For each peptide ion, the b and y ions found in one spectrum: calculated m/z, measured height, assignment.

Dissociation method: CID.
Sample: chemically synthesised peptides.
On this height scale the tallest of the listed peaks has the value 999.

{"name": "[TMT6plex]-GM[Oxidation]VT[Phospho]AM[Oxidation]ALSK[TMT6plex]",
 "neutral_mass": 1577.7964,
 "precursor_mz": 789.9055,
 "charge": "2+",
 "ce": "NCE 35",
 "peaks": [[287.192,40,"b1"],[376.276,200,"y1"],[434.227,50,"b2"],[463.308,290,"y2"],[533.295,120,"b3"],[573.296,10,"y8++"],[576.392,170,"y3"],[647.429,310,"y4"],[714.310,50,"b4"],[794.464,40,"y5"],[865.501,999,"y6"],[932.382,110,"b6"],[1003.419,60,"b7"],[1046.516,60,"y7"],[1116.503,120,"b8"],[1145.584,30,"y8"],[1203.535,60,"b9"],[1292.619,20,"y9"]]}

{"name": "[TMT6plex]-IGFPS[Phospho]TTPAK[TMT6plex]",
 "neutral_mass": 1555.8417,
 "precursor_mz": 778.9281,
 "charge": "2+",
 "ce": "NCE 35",
 "peaks": [[343.254,140,"b1"],[373.734,10,"y5++"],[376.276,450,"y1"],[400.276,90,"b2"],[447.313,40,"y2"],[457.233,30,"y6++"],[505.760,80,"y7++"],[544.366,400,"y3"],[547.344,679,"b3"],[579.294,30,"y8++"],[607.805,80,"y9++"],[644.397,70,"b4"],[645.413,100,"y4"],[746.461,999,"y5"],[912.443,500,"b6"],[913.459,260,"y6"],[1010.512,190,"y7"],[1013.491,110,"b7"],[1110.543,10,"b8"],[1157.581,30,"y8"],[1181.581,130,"b9"],[1214.602,60,"y9"]]}

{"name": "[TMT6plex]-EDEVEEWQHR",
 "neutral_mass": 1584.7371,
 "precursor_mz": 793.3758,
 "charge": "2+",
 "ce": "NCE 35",
 "peaks": [[312.178,70,"y2"],[359.213,230,"b1"],[440.236,60,"y3"],[474.240,999,"b2"],[492.238,10,"y7++"],[556.760,10,"y8++"],[603.282,509,"b3"],[614.273,20,"y9++"],[626.316,959,"y4"],[702.351,310,"b4"],[706.320,140,"b9++"],[755.358,749,"y5"],[831.393,629,"b5"],[884.401,250,"y6"],[960.436,929,"b6"],[983.469,380,"y7"],[1112.512,759,"y8"],[1146.515,250,"b7"],[1227.539,270,"y9"],[1274.574,400,"b8"],[1411.633,290,"b9"]]}

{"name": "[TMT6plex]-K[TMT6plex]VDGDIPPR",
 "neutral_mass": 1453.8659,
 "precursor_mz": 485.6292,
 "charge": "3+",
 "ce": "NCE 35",
 "peaks": [[175.119,90,"y1"],[272.172,80,"y2"],[294.218,60,"b1++"],[343.752,50,"b2++"],[369.224,100,"y3"],[385.196,20,"y7++"],[401.265,999,"b3++"],[429.776,90,"b4++"],[434.730,20,"y8++"],[482.309,160,"y4"],[487.290,10,"b5++"],[543.832,240,"b6++"],[587.428,20,"b1"],[592.358,40,"b7++"],[597.336,40,"y5"],[640.884,60,"b8++"],[654.357,190,"y6"],[769.384,20,"y7"]]}